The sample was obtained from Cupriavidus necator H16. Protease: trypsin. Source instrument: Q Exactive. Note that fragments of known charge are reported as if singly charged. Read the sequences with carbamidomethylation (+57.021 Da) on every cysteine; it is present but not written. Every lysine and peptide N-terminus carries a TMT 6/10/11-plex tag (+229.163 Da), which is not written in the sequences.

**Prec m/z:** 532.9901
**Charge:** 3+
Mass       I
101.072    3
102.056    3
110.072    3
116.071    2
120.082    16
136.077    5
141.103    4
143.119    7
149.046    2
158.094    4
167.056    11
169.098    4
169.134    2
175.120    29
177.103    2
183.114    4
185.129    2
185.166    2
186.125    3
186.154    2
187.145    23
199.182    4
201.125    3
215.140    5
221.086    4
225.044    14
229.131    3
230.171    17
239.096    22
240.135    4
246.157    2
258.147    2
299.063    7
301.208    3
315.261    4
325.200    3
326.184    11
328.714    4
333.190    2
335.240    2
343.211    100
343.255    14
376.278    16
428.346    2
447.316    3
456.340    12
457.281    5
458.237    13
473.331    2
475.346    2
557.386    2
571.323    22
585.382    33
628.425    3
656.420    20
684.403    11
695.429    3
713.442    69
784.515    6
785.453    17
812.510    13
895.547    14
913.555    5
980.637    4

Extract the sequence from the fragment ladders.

At charge 3+, a precursor m/z of 532.9901 gives a neutral mass of 1595.948 Da.

y series, C-terminal residue first, counted from water plus a proton (19.018):
y1 175.120: +156.102 = R
y2 246.157: +71.037 = A
y3 343.211: +97.054 = P
y4 458.237: +115.026 = D
y5 571.323: +113.086 = L/I
y6 684.403: +113.080 = L/I
y7 785.453: +101.050 = T
Intact peptide (MH+) less the final y ion: 811.50 = a stretch that the mass alone does not identify

Stepping through the b ions from the N-terminus, beginning from a proton (1.007):
b1 343.255: +342.248 = L/I with the terminal +229.16
b2 456.340: +113.085 = L/I
b3 585.382: +129.042 = E
b4 656.420: +71.038 = A
b5 713.442: +57.022 = G
b6 812.510: +99.068 = V
b7 913.555: +101.045 = T

The matched peptide is LLEAGVTLLDPAR, calculated mass 1595.945 Da. These steps cannot tell L from I.

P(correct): 99%
Identified fragments:
y1	175.120
y2	246.157
y3	343.211
y4	458.237
y5	571.323
y6	684.403
y7	785.453
b1	343.255
b2	456.340
b3	585.382
b4	656.420
b5	713.442
b6	812.510
b7	913.555
y1-NH3	158.094
y2-NH3	229.131
y3-H2O	325.200
y3-NH3	326.184
b5-H2O	695.429
b7-H2O	895.547
a1	315.261
a2	428.346
a3	557.386
a4	628.425
a6	784.515
PA-CO internal	141.103
PA internal	169.098
VT-H2O internal	183.114
TL-CO internal	187.145
VT internal	201.125
TL internal	215.140
GVT-H2O internal	240.135
GVT internal	258.147
immonium E	102.056
intact tag	230.171